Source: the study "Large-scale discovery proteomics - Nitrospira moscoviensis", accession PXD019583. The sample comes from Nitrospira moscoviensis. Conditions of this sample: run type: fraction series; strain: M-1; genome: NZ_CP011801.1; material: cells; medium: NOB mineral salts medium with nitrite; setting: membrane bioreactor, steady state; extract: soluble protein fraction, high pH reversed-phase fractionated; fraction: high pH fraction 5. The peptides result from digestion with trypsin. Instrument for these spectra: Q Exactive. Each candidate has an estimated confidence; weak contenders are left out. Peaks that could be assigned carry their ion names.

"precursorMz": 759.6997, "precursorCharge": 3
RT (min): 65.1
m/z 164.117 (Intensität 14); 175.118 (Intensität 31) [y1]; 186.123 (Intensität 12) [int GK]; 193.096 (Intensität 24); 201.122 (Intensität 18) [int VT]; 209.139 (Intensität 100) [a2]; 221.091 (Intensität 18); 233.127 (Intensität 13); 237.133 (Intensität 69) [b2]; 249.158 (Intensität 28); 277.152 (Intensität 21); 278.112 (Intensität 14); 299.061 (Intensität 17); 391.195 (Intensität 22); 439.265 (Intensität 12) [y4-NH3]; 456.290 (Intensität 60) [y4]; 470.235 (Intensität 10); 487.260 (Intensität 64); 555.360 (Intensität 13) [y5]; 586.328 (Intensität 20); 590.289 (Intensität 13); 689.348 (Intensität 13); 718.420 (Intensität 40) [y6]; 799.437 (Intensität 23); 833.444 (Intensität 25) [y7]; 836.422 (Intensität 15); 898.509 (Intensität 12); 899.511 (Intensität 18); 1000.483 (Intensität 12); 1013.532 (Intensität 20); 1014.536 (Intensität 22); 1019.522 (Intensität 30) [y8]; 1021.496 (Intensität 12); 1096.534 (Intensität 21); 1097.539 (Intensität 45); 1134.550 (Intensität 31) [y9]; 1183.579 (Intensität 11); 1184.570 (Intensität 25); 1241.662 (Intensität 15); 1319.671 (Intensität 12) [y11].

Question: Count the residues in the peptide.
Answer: Length: 19 residues.

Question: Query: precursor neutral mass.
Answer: 2276.077 Da [(m/z − 1.00728) × 3].

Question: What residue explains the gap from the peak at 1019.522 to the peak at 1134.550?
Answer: Peak-to-peak difference 115.028; matches aspartate (D), residue mass 115.027.

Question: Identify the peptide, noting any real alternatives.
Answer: HVTFDEQTGKDWDYVPLAR (99%)

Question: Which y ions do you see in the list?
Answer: y1, y4, y5, y6, y7, y8, y9 and y11.

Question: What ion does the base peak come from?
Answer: The m/z 209.139 peak is a2, meaning the first 2 residues (HV), charge 1+, minus CO.